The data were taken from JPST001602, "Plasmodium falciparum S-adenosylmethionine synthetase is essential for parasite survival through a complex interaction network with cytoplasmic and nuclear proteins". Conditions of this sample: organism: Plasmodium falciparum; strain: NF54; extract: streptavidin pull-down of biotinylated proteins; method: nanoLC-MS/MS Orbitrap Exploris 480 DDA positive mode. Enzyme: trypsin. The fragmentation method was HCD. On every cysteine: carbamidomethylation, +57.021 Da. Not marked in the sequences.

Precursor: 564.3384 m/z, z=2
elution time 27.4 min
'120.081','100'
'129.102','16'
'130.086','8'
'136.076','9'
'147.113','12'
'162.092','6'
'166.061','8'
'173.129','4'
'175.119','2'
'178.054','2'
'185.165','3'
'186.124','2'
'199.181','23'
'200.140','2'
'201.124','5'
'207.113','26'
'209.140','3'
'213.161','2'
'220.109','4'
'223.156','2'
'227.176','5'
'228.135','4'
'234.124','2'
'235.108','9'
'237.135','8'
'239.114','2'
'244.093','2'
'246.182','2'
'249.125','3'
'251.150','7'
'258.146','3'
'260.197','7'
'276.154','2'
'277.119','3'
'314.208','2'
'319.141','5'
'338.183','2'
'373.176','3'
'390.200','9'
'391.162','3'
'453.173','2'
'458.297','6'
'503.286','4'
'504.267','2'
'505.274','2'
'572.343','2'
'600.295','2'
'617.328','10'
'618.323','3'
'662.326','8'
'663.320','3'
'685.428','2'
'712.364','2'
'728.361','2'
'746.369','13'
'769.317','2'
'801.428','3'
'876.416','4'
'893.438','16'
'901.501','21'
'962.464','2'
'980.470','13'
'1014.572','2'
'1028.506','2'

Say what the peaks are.
y1: 147.113
y2: 260.197
y4: 458.297
y5: 572.343
y6: 685.428
y8: 901.501
b2: 227.176
b3: 314.208
y1-H2O: 129.102
y1-NH3: 130.086
a2: 199.181

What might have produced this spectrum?
IISELNPTLK (prob. 99%)
Probably co-isolated: VHTVLISTQHAEDIK/3 at m/z 564.31, with b2 237.135, b3 338.183, y4 504.267, y6 712.364, y9 1028.506